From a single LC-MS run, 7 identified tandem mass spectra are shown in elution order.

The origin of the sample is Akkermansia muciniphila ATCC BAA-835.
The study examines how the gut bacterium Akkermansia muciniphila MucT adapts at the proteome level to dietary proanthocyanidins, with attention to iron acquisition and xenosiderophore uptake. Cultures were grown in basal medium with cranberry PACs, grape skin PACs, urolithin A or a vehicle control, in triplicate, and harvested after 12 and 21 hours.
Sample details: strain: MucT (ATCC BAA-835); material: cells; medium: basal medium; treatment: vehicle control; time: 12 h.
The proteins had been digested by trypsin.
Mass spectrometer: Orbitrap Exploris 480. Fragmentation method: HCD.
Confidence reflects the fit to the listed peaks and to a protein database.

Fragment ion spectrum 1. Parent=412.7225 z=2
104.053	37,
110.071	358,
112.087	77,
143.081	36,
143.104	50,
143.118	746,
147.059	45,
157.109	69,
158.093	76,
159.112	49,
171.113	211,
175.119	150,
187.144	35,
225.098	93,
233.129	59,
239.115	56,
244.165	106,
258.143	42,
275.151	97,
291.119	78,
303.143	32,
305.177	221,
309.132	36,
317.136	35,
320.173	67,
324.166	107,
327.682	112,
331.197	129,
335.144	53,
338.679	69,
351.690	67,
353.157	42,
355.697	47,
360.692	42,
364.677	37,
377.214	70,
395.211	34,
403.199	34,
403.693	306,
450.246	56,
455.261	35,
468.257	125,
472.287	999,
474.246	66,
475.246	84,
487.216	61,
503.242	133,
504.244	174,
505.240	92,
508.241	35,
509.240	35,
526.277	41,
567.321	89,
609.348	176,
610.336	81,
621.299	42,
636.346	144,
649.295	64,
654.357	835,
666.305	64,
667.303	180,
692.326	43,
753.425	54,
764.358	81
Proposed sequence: NTHPSLR [highly likely, 95%]
Modified residues: none | Formula: C34H57N13O11 | Calculated monoisotopic mass: 823.4300 Da | Error: +0.5 ppm | Source protein: DUF4381 domain-containing protein (Amuc_1779, B2UMP1) | Measured neutral mass: 823.430 Da | Order taken from the database: P4-L6
Explained peaks:
104.053	37 <?>,
110.071	358 <imm. H>,
112.087	77 <imm. R-NH3>,
143.081	36 <?>,
143.104	50 <?>,
143.118	746 <?>,
147.059	45 <?>,
157.109	69 <y1-H2O>,
158.093	76 <y1-NH3>,
159.112	49 <?>,
171.113	211 <?>,
175.119	150 <y1>,
187.144	35 <?>,
225.098	93 <?>,
233.129	59 <?>,
239.115	56 <?>,
244.165	106 <?>,
258.143	42 <?>,
275.151	97 <?>,
291.119	78 <?>,
303.143	32 <?>,
305.177	221 <y5++>,
309.132	36 <?>,
317.136	35 <?>,
320.173	67 <?>,
324.166	107 <?>,
327.682	112 <?>,
331.197	129 <?>,
335.144	53 <b3-H2O>,
338.679	69 <?>,
351.690	67 <?>,
353.157	42 <b3>,
355.697	47 <y6++>,
360.692	42 <?>,
364.677	37 <?>,
377.214	70 <?>,
395.211	34 <?>,
403.199	34 <?>,
403.693	306 <?>,
450.246	56 <?>,
455.261	35 <y4-NH3>,
468.257	125 <?>,
472.287	999 <y4>,
474.246	66 <?>,
475.246	84 <?>,
487.216	61 <?>,
503.242	133 <?>,
504.244	174 <?>,
505.240	92 <?>,
508.241	35 <?>,
509.240	35 <?>,
526.277	41 <?>,
567.321	89 <?>,
609.348	176 <y5>,
610.336	81 <?>,
621.299	42 <?>,
636.346	144 <?>,
649.295	64 <?>,
654.357	835 <?>,
666.305	64 <?>,
667.303	180 <?>,
692.326	43 <?>,
753.425	54 <?>,
764.358	81 <?>
Apparently also in the isolation window: AVSVHSPK (2+, m/z 412.74): b2 171.11, y2 244.17, b3 258.14, y3 331.20, y4 468.26, y5 567.32, y6 654.36, y7 753.43

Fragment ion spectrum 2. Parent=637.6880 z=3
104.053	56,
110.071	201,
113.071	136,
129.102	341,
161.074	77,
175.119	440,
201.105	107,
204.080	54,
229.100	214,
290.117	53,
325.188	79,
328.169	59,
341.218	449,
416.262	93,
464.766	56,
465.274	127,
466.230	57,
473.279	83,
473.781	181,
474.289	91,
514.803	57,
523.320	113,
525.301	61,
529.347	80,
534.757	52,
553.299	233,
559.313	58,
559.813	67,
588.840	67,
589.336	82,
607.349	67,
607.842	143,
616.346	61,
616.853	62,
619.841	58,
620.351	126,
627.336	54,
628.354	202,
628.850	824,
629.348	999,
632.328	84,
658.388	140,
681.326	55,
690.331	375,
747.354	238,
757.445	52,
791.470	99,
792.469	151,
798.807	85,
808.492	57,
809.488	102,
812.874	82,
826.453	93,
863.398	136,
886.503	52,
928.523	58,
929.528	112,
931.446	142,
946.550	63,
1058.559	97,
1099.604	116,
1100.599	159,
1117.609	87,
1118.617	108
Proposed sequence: MKTHVKKGDEVEIIAGR [highly likely, 90%]
Modified residues: none | Formula: C82H143N25O25S | Calculated monoisotopic mass: 1910.0408 Da | Error: +0.7 ppm | Source protein: Large ribosomal subunit protein uL24 (rplX, B2UQM2) | Measured neutral mass: 1910.042 Da | Order taken from the database: M1-K2, T3-K7, G8-D9, I14-G16
Explained peaks:
104.053	56 <imm. M>,
110.071	201 <imm. H>,
113.071	136 <?>,
129.102	341 <?>,
161.074	77 <?>,
175.119	440 <y1>,
201.105	107 <?>,
204.080	54 <?>,
229.100	214 <?>,
290.117	53 <?>,
325.188	79 <?>,
328.169	59 <?>,
341.218	449 <?>,
416.262	93 <y4>,
464.766	56 <?>,
465.274	127 <?>,
466.230	57 <?>,
473.279	83 <?>,
473.781	181 <?>,
474.289	91 <?>,
514.803	57 <?>,
523.320	113 <?>,
525.301	61 <?>,
529.347	80 <y5>,
534.757	52 <?>,
553.299	233 <?>,
559.313	58 <?>,
559.813	67 <?>,
588.840	67 <?>,
589.336	82 <?>,
607.349	67 <?>,
607.842	143 <?>,
616.346	61 <?>,
616.853	62 <?>,
619.841	58 <?>,
620.351	126 <?>,
627.336	54 <b11++>,
628.354	202 <?>,
628.850	824 <?>,
629.348	999 <?>,
632.328	84 <?>,
658.388	140 <y6>,
681.326	55 <?>,
690.331	375 <?>,
747.354	238 <?>,
757.445	52 <y7>,
791.470	99 <?>,
792.469	151 <?>,
798.807	85 <?>,
808.492	57 <?>,
809.488	102 <?>,
812.874	82 <?>,
826.453	93 <y15++>,
863.398	136 <?>,
886.503	52 <y8>,
928.523	58 <?>,
929.528	112 <?>,
931.446	142 <?>,
946.550	63 <?>,
1058.559	97 <y10>,
1099.604	116 <?>,
1100.599	159 <?>,
1117.609	87 <?>,
1118.617	108 <?>

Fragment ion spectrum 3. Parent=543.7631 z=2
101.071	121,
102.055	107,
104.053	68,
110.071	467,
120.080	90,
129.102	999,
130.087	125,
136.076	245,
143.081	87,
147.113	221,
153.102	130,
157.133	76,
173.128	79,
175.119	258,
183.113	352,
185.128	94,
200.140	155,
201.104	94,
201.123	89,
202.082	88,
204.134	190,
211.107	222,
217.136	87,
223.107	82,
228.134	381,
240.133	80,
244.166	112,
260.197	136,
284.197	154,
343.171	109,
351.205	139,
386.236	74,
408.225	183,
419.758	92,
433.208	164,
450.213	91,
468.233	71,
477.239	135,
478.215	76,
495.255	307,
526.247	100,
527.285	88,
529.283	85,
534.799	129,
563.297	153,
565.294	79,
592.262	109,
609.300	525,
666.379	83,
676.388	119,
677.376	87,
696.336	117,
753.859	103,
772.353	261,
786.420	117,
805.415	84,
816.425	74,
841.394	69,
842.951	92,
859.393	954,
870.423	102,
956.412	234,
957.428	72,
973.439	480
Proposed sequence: LNSYNSGFGK [almost certain, 99%]
Modified residues: none | Formula: C48H71N13O16 | Calculated monoisotopic mass: 1085.5142 Da | Error: -2.3 ppm | Source protein: Extracellular solute-binding protein family 5 (Amuc_1853, B2UN56) | Measured neutral mass: 1085.512 Da | Order taken from the database: S3-Y4
Explained peaks:
101.071	121 <?>,
102.055	107 <?>,
104.053	68 <?>,
110.071	467 <?>,
120.080	90 <imm. F>,
129.102	999 <y1-H2O>,
130.087	125 <y1-NH3>,
136.076	245 <imm. Y>,
143.081	87 <?>,
147.113	221 <y1>,
153.102	130 <?>,
157.133	76 <?>,
173.128	79 <?>,
175.119	258 <?>,
183.113	352 <?>,
185.128	94 <?>,
200.140	155 <a2>,
201.104	94 <?>,
201.123	89 <?>,
202.082	88 <int. NS>,
204.134	190 <y2>,
211.107	222 <b2-NH3>,
217.136	87 <?>,
223.107	82 <?>,
228.134	381 <b2>,
240.133	80 <?>,
244.166	112 <?>,
260.197	136 <?>,
284.197	154 <?>,
343.171	109 <?>,
351.205	139 <y3>,
386.236	74 <?>,
408.225	183 <y4>,
419.758	92 <?>,
433.208	164 <?>,
450.213	91 <?>,
468.233	71 <?>,
477.239	135 <?>,
478.215	76 <y9-H2O++>,
495.255	307 <y5>,
526.247	100 <?>,
527.285	88 <?>,
529.283	85 <?>,
534.799	129 <?>,
563.297	153 <?>,
565.294	79 <?>,
592.262	109 <?>,
609.300	525 <y6>,
666.379	83 <?>,
676.388	119 <?>,
677.376	87 <?>,
696.336	117 <?>,
753.859	103 <?>,
772.353	261 <?>,
786.420	117 <?>,
805.415	84 <?>,
816.425	74 <?>,
841.394	69 <?>,
842.951	92 <?>,
859.393	954 <y8>,
870.423	102 <?>,
956.412	234 <y9-NH3>,
957.428	72 <?>,
973.439	480 <y9>

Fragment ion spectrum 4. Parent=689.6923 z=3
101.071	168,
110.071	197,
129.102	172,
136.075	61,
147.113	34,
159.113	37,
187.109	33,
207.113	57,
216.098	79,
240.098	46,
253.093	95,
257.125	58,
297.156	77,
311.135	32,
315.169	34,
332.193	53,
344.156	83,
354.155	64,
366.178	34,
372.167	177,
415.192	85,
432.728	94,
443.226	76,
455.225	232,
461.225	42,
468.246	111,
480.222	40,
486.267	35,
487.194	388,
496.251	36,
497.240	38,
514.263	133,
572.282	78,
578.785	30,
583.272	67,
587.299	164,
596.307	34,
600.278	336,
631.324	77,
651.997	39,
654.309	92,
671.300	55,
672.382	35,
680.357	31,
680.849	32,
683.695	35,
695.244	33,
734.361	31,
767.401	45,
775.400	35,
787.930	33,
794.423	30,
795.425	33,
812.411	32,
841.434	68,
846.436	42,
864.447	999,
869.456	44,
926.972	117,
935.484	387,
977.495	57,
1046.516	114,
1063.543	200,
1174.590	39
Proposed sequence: LTDYAEKLAAEKTGDGKEK [highly likely, 90%]
Modified residues: none | Formula: C89H147N23O33 | Calculated monoisotopic mass: 2066.0532 Da | Error: +0.9 ppm | Source protein: Methionine synthase (Amuc_1961, B2UNQ8) | Measured neutral mass: 2066.055 Da | Order taken from the database: A5-A10, E11-K12, T13-E18
Explained peaks:
101.071	168 <?>,
110.071	197 <?>,
129.102	172 <y1-H2O>,
136.075	61 <imm. Y>,
147.113	34 <y1>,
159.113	37 <?>,
187.109	33 <?>,
207.113	57 <?>,
216.098	79 <?>,
240.098	46 <?>,
253.093	95 <?>,
257.125	58 <?>,
297.156	77 <?>,
311.135	32 <?>,
315.169	34 <?>,
332.193	53 <?>,
344.156	83 <?>,
354.155	64 <?>,
366.178	34 <?>,
372.167	177 <?>,
415.192	85 <?>,
432.728	94 <?>,
443.226	76 <?>,
455.225	232 <?>,
461.225	42 <?>,
468.246	111 <?>,
480.222	40 <?>,
486.267	35 <?>,
487.194	388 <?>,
496.251	36 <y9++>,
497.240	38 <?>,
514.263	133 <?>,
572.282	78 <?>,
578.785	30 <?>,
583.272	67 <?>,
587.299	164 <?>,
596.307	34 <?>,
600.278	336 <?>,
631.324	77 <?>,
651.997	39 <y18+++>,
654.309	92 <?>,
671.300	55 <?>,
672.382	35 <?>,
680.357	31 <?>,
680.849	32 <?>,
683.695	35 <precursor-H2O+++>,
695.244	33 <?>,
734.361	31 <y7>,
767.401	45 <?>,
775.400	35 <?>,
787.930	33 <y15++>,
794.423	30 <?>,
795.425	33 <?>,
812.411	32 <?>,
841.434	68 <?>,
846.436	42 <?>,
864.447	999 <?>,
869.456	44 <y16++>,
926.972	117 <y17++>,
935.484	387 <?>,
977.495	57 <y18++>,
1046.516	114 <?>,
1063.543	200 <?>,
1174.590	39 <?>
Apparently also in the isolation window: VSQQAPLADGTYK (2+, m/z 689.36): b2 187.11, b3 315.17, b4 443.23, y4 468.25, b5 514.26, y5 583.27, y6 654.31, y8 864.45, y9 935.48, y10 1063.54

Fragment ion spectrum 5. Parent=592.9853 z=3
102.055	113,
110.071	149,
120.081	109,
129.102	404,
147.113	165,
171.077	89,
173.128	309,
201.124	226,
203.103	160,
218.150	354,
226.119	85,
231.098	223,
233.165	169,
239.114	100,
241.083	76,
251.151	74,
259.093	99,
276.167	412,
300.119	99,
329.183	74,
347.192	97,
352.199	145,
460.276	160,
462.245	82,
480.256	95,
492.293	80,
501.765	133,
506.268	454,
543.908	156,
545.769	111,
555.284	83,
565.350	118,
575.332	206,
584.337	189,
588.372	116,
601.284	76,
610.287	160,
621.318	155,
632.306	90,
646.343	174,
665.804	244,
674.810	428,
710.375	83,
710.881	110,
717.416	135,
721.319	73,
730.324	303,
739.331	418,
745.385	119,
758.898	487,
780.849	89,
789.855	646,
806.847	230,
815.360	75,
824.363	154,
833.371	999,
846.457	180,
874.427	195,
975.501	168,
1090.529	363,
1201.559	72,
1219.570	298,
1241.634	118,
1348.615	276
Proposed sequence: IFPQKSFTSRPPDTR [highly likely, 90%]
Modified residues: none | Formula: C80H125N23O23 | Calculated monoisotopic mass: 1775.9319 Da | Error: +1.2 ppm | Source protein: Large ribosomal subunit protein uL16 (rplP, B2UMT2) | Measured neutral mass: 1775.934 Da | Order taken from the database: I1-F2, K5-D13, T14-R15
Explained peaks:
102.055	113 <?>,
110.071	149 <?>,
120.081	109 <imm. F>,
129.102	404 <?>,
147.113	165 <?>,
171.077	89 <?>,
173.128	309 <?>,
201.124	226 <?>,
203.103	160 <?>,
218.150	354 <?>,
226.119	85 <?>,
231.098	223 <?>,
233.165	169 <a2>,
239.114	100 <?>,
241.083	76 <?>,
251.151	74 <?>,
259.093	99 <?>,
276.167	412 <y2>,
300.119	99 <?>,
329.183	74 <?>,
347.192	97 <?>,
352.199	145 <?>,
460.276	160 <?>,
462.245	82 <?>,
480.256	95 <?>,
492.293	80 <?>,
501.765	133 <?>,
506.268	454 <y13+++>,
543.908	156 <?>,
545.769	111 <?>,
555.284	83 <?>,
565.350	118 <?>,
575.332	206 <?>,
584.337	189 <?>,
588.372	116 <?>,
601.284	76 <?>,
610.287	160 <?>,
621.318	155 <?>,
632.306	90 <?>,
646.343	174 <y11++>,
665.804	244 <?>,
674.810	428 <?>,
710.375	83 <y12++>,
710.881	110 <y12++ M+1>,
717.416	135 <?>,
721.319	73 <?>,
730.324	303 <?>,
739.331	418 <?>,
745.385	119 <?>,
758.898	487 <y13++>,
780.849	89 <?>,
789.855	646 <?>,
806.847	230 <?>,
815.360	75 <?>,
824.363	154 <?>,
833.371	999 <?>,
846.457	180 <?>,
874.427	195 <?>,
975.501	168 <?>,
1090.529	363 <?>,
1201.559	72 <?>,
1219.570	298 <?>,
1241.634	118 <?>,
1348.615	276 <?>
Apparently also in the isolation window: ISTEEEDEEEKLEAK (3+, m/z 593.61): y1 147.11, b2 201.12, y2 218.15, y3 347.19, y4 460.28, y5 588.37, y6 717.42, y7 846.46, y8 975.50, y9 1090.53, y10 1219.57, y11 1348.62

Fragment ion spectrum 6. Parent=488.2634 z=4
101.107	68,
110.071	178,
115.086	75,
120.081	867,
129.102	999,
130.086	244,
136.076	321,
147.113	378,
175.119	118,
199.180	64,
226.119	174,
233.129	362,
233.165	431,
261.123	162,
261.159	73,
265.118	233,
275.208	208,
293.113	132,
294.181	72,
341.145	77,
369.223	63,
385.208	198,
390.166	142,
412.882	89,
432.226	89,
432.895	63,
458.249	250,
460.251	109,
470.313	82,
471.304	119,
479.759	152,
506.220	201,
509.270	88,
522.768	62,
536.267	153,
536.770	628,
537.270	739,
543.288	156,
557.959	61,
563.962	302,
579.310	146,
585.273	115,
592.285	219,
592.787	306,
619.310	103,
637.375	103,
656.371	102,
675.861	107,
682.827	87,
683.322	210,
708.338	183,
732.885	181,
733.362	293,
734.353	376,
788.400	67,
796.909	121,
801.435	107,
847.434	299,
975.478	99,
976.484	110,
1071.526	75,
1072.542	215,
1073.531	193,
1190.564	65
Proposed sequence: FLPQDVHRGYFSIDKK [highly likely, 90%]
Modified residues: none | Formula: C91H136N24O24 | Calculated monoisotopic mass: 1949.0159 Da | Error: +4.4 ppm | Source protein: Type III restriction protein res subunit (Amuc_1522, B2ULF6) | Measured neutral mass: 1949.024 Da | Order taken from the database: F1-L2, D5-D14
Explained peaks:
101.107	68 <imm. K>,
110.071	178 <imm. H>,
115.086	75 <?>,
120.081	867 <imm. F>,
129.102	999 <y1-H2O>,
130.086	244 <y1-NH3>,
136.076	321 <imm. Y>,
147.113	378 <y1>,
175.119	118 <?>,
199.180	64 <?>,
226.119	174 <?>,
233.129	362 <?>,
233.165	431 <a2>,
261.123	162 <?>,
261.159	73 <b2>,
265.118	233 <?>,
275.208	208 <y2>,
293.113	132 <?>,
294.181	72 <?>,
341.145	77 <int. PQD>,
369.223	63 <?>,
385.208	198 <?>,
390.166	142 <?>,
412.882	89 <?>,
432.226	89 <?>,
432.895	63 <?>,
458.249	250 <?>,
460.251	109 <?>,
470.313	82 <?>,
471.304	119 <?>,
479.759	152 <?>,
506.220	201 <?>,
509.270	88 <?>,
522.768	62 <?>,
536.267	153 <?>,
536.770	628 <?>,
537.270	739 <?>,
543.288	156 <?>,
557.959	61 <?>,
563.962	302 <y14+++>,
579.310	146 <?>,
585.273	115 <?>,
592.285	219 <?>,
592.787	306 <?>,
619.310	103 <?>,
637.375	103 <?>,
656.371	102 <?>,
675.861	107 <?>,
682.827	87 <?>,
683.322	210 <?>,
708.338	183 <?>,
732.885	181 <y12++>,
733.362	293 <?>,
734.353	376 <?>,
788.400	67 <y13-NH3++>,
796.909	121 <y13++>,
801.435	107 <?>,
847.434	299 <?>,
975.478	99 <?>,
976.484	110 <?>,
1071.526	75 <?>,
1072.542	215 <?>,
1073.531	193 <?>,
1190.564	65 <?>

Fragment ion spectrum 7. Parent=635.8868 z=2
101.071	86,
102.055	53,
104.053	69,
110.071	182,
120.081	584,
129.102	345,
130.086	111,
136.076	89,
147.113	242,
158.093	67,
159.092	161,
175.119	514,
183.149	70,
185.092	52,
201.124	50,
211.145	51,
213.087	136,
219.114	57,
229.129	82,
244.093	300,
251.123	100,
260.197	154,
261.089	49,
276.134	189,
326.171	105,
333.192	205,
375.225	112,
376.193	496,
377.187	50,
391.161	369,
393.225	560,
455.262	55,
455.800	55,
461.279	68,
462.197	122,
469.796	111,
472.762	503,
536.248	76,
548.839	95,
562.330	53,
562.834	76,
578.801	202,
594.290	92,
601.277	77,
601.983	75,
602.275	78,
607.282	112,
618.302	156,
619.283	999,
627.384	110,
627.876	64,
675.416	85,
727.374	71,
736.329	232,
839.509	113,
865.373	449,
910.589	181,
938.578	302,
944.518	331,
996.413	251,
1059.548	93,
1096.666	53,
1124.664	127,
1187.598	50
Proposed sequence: KVDRLLNVWK [highly likely, 90%]
Modified residues: none | Formula: C59H99N17O14 | Calculated monoisotopic mass: 1269.7557 Da | Error: +2.6 ppm | Source protein: Glycosyl transferase group 1 (Amuc_2082, B2UPC0) | Measured neutral mass: 1269.759 Da | Order taken from the database: K1-N7
Explained peaks:
101.071	86 <?>,
102.055	53 <?>,
104.053	69 <?>,
110.071	182 <?>,
120.081	584 <?>,
129.102	345 <y1-H2O>,
130.086	111 <y1-NH3>,
136.076	89 <?>,
147.113	242 <y1>,
158.093	67 <?>,
159.092	161 <imm. W>,
175.119	514 <?>,
183.149	70 <?>,
185.092	52 <?>,
201.124	50 <?>,
211.145	51 <b2-NH3>,
213.087	136 <?>,
219.114	57 <?>,
229.129	82 <?>,
244.093	300 <?>,
251.123	100 <?>,
260.197	154 <?>,
261.089	49 <?>,
276.134	189 <?>,
326.171	105 <b3-NH3>,
333.192	205 <y2>,
375.225	112 <?>,
376.193	496 <?>,
377.187	50 <?>,
391.161	369 <?>,
393.225	560 <?>,
455.262	55 <?>,
455.800	55 <?>,
461.279	68 <b8-NH3++>,
462.197	122 <?>,
469.796	111 <b8++>,
472.762	503 <?>,
536.248	76 <?>,
548.839	95 <?>,
562.330	53 <?>,
562.834	76 <b9++>,
578.801	202 <?>,
594.290	92 <?>,
601.277	77 <?>,
601.983	75 <?>,
602.275	78 <?>,
607.282	112 <?>,
618.302	156 <?>,
619.283	999 <?>,
627.384	110 <?>,
627.876	64 <?>,
675.416	85 <?>,
727.374	71 <?>,
736.329	232 <?>,
839.509	113 <b7>,
865.373	449 <?>,
910.589	181 <a8>,
938.578	302 <b8>,
944.518	331 <?>,
996.413	251 <?>,
1059.548	93 <?>,
1096.666	53 <a9>,
1124.664	127 <b9>,
1187.598	50 <?>
Apparently also in the isolation window: GAFMEEACNATK (2+, m/z 636.27): b3 276.13, y5 536.25, y7 736.33, y8 865.37, y9 996.41